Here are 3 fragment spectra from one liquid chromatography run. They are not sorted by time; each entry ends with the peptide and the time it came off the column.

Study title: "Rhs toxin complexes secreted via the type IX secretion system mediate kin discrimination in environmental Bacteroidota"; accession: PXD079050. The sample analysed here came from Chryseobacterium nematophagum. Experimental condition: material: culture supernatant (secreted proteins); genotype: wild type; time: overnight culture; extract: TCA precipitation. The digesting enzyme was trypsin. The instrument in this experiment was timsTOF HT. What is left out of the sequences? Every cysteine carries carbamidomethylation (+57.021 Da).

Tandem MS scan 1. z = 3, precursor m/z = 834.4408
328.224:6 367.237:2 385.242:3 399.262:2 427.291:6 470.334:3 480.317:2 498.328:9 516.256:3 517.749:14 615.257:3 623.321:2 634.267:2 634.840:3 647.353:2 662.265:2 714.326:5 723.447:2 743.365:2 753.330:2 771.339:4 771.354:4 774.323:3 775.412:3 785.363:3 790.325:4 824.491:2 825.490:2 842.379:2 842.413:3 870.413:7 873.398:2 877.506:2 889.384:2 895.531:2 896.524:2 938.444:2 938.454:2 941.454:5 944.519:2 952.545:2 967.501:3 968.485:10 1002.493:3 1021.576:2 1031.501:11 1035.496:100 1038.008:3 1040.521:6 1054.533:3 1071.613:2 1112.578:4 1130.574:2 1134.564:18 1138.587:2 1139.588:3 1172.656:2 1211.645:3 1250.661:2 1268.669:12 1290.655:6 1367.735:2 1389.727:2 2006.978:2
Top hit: TLIVAPQTAGCVGVVPM[+31.9898]QCLQVK, 0.90
Annotated peaks: 328.224 (b3), 427.291 (b4), 470.334 (a5), 480.317 (b5-H2O), 498.328 (b5), 615.257 (internal PQTAGC), 647.353 (y5), 662.265 (internal PM[+31.9898]QCL), 723.447 (b7), 775.412 (y6), 790.325 (internal PM[+31.9898]QCLQ), 824.491 (b8), 877.506 (b9-H2O), 895.531 (b9), 938.444 (y7), 952.545 (b10), 1002.493 (y18^2), 1035.496 (y8), 1038.008 (y19^2), 1112.578 (b11), 1134.564 (y9), 1211.645 (b12), 1250.661 (b13-H2O), 1268.669 (b13), 1290.655 (y11), 1367.735 (b14), 1389.727 (y12)
RT (min): 47.3

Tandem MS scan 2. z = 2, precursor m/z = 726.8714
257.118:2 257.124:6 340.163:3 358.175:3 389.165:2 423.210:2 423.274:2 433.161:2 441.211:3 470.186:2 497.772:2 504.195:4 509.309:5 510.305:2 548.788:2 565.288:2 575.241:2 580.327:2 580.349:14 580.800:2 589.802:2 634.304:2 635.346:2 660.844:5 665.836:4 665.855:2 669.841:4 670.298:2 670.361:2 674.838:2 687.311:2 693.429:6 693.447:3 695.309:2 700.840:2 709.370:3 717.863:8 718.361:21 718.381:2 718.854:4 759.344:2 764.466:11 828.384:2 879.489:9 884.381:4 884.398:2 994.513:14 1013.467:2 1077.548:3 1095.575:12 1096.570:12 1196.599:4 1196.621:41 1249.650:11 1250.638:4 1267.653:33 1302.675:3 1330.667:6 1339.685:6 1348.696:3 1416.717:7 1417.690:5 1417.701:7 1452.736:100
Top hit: NAATTN[+0.9840]DAIASFKK, 0.99
Annotated peaks: 257.124 (b3), 340.163 (b4-H2O), 358.175 (b4), 389.165 (internal ATTN[+0.9840]), 441.211 (b5-H2O), 497.772 (y9^2), 509.309 (y4), 580.349 (y5), 589.802 (y11-H2O^2), 660.844 (y13-H2O^2), 669.841 (y13^2), 693.429 (y6), 717.863 (p-H2O^2), 718.361 (p-NH3^2), 764.466 (y7), 879.489 (y8), 994.513 (y9), 1013.467 (b11-H2O), 1077.548 (y10-H2O), 1095.575 (y10), 1096.570 (y10 iso1), 1196.621 (y11), 1249.650 (y12-H2O), 1250.638 (y12-NH3), 1267.653 (y12), 1452.736 (p)
RT (min): 27.1

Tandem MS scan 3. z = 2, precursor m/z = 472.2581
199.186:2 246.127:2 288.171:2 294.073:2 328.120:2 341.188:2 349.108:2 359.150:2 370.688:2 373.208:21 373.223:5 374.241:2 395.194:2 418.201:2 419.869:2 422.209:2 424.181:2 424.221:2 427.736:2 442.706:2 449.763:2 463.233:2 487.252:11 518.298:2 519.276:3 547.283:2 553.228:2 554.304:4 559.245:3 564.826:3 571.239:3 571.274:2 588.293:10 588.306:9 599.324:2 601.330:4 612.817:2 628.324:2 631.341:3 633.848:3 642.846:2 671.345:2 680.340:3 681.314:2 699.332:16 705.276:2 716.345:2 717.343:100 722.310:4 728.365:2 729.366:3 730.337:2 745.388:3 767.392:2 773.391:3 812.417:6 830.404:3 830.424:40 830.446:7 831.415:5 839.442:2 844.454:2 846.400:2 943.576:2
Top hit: IIETNPQ[+0.9840]K, 0.95
Annotated peaks: 373.208 (y3), 487.252 (y4), 571.274 (y5-NH3), 588.293 (y5), 699.332 (y6-H2O), 717.343 (y6), 812.417 (y7-H2O), 830.424 (y7)
RT (min): 19.4